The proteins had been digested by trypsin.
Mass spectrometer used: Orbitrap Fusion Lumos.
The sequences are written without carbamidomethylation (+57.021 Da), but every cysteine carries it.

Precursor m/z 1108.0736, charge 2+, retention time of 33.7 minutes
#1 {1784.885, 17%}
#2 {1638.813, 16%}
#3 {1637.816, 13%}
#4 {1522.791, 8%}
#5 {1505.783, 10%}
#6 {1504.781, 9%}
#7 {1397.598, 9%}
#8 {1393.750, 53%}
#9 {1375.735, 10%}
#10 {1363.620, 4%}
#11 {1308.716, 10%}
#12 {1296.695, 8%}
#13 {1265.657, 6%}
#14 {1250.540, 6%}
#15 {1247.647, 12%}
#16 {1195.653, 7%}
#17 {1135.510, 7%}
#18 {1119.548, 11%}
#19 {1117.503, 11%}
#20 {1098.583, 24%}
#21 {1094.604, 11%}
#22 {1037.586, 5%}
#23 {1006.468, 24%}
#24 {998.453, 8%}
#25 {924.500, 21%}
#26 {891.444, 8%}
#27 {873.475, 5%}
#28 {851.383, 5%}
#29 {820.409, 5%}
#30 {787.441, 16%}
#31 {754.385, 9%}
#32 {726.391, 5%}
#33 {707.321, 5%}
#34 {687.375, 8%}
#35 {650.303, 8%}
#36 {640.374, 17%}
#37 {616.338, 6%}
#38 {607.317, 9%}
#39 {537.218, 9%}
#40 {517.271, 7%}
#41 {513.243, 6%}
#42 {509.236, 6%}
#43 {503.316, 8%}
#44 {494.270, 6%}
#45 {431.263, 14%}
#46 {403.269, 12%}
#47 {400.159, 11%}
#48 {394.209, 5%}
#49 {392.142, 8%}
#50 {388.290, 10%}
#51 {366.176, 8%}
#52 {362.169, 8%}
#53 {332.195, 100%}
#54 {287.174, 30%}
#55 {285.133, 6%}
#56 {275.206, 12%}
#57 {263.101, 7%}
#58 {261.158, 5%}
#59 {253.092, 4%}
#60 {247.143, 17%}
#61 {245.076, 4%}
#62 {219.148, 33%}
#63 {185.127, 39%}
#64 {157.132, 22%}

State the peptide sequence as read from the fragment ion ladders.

Neutral precursor mass: 2214.133 Da, from m/z 1108.0736 at charge 2+.

y ladder from the C-terminus, baseline water + proton = 19.018:
y2 275.206: +256.188 = tentatively K + K
y3 388.290: +113.084 = L/I
y4 503.316: +115.026 = D
y5 640.374: +137.058 = H
y6 787.441: +147.067 = F
y7 924.500: +137.059 = H
y8 1037.586: +113.086 = L/I
y9 1094.604: +57.018 = G
y10 1195.653: +101.049 = T
y11 1296.695: +101.042 = T
y12 1393.750: +97.055 = P
y13 1522.791: +129.041 = E
y14 1637.816: +115.025 = D
y15 1784.885: +147.069 = F
Subtracting the last y ion from MH+: 430.25 = an unassigned stretch

The b-ion series, read from the N-terminus, with a start of 1.007 (one proton):
b2 185.127: +184.120 = a gap that fits A + L/I (order open)
b3 332.195: +147.068 = F
b4 431.263: +99.068 = V

These singly charged ions give only part of the sequence: {184.120}FVFDEPTTGLHFHDL{256.188}. Mass does not tell L from I, so L stands for either.

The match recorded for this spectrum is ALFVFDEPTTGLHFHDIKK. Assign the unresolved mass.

AL weighs 184.121, for the gap of 184.120.
KK weighs 256.190, for the gap of 256.188.
Calculated mass 2214.147 Da; observed 2214.133 Da.

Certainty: high
Fragment assignments:
mz,ion
157.132,a2
185.127,b2
219.148,int(FV-CO)
245.076,int(DE)
247.143,int(FV)
253.092,int(HD)
261.158,int(LF)
263.101,int(FD)
275.206,y2
285.133,int(HF)
332.195,b3
362.169,int(VFD)
366.176,int(HDI)
388.290,y3
392.142,int(FDE)
394.209,int(FVF)
400.159,int(FHD)
403.269,a4
431.263,b4
494.270,int(HDIK)
503.316,y4
509.236,int(FVFD)
513.243,int(FHDI)
537.218,int(HFHD)
607.317,int(PTTGLH)
640.374,y5
787.441,y6
924.500,y7
1037.586,y8
1094.604,y9
1195.653,y10
1296.695,y11
1375.735,y12-H2O
1393.750,y12
1504.781,y13-H2O
1505.783,y13-H2O+i
1522.791,y13
1637.816,y14
1638.813,y14+i
1784.885,y15